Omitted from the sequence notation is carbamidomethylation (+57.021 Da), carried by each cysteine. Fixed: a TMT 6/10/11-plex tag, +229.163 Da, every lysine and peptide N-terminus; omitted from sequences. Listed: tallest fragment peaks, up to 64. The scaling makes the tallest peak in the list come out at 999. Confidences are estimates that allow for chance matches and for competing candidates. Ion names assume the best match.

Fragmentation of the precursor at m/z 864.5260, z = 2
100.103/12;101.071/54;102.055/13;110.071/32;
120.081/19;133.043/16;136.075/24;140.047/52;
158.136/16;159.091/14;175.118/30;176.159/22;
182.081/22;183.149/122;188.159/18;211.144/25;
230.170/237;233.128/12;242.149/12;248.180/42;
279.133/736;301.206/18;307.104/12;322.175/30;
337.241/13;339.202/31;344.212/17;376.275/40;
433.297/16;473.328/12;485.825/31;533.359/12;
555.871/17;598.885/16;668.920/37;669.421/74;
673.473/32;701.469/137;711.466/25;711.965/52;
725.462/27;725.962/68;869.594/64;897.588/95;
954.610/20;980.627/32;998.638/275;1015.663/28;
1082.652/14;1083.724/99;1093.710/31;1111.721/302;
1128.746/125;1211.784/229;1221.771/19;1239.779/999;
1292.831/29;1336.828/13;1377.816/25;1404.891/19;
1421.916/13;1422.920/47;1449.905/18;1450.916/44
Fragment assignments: 1239.779 [b(7)] | 279.133 [y(2)] | 1111.721 [b(6)] | 998.638 [b(5)] | 230.170 [tag ion] | 1211.784 [a(7)] | 701.469 [b(2)] | 183.149 [internal PI-CO] | 1083.724 [a(6)] | 897.588 [b(4)] | 869.594 [a(4)] | 101.071 [Q immonium] | 668.920 [b(8) 2+] | 673.473 [a(2)] | 980.627 [b(5)-H2O] | 1093.710 [b(6)-H2O] | 339.202 [internal LQP] | 725.462 [b(9) 2+] | 211.144 [internal PI] | 136.075 [Y immonium] | 182.081 [y(1)] | 1221.771 [b(7)-H2O] | 1449.905 [b(9)] | 344.212 [b(1)] | 1336.828 [b(8)] | 1421.916 [a(9)] | 242.149 [internal LQ]
Best hit: NKPVTLQPIPY (99%)
Elemental formula: C76[13C]8H136N16[15N]2O20; Theoretical neutral mass: 1727.0387 Da; Bond coverage: 9 of 10; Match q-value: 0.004; Source protein: Large ribosomal subunit protein eL21 (NEMVEDRAFT_v1g237086, A7SBD1); Position in protein: 146-156; Protein's organism: Nematostella vectensis; Measured neutral mass: 1727.037 Da; Cleavage: one end was not made by the enzyme; Residues the ladder does not order: P3-V4

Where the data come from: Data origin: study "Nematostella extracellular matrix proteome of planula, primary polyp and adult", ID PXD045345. Sampled organism(s): Nematostella vectensis. The sample: material: decellularized mesoglea (extracellular matrix). Digestion enzyme: trypsin. Analysis was carried out on Q Exactive.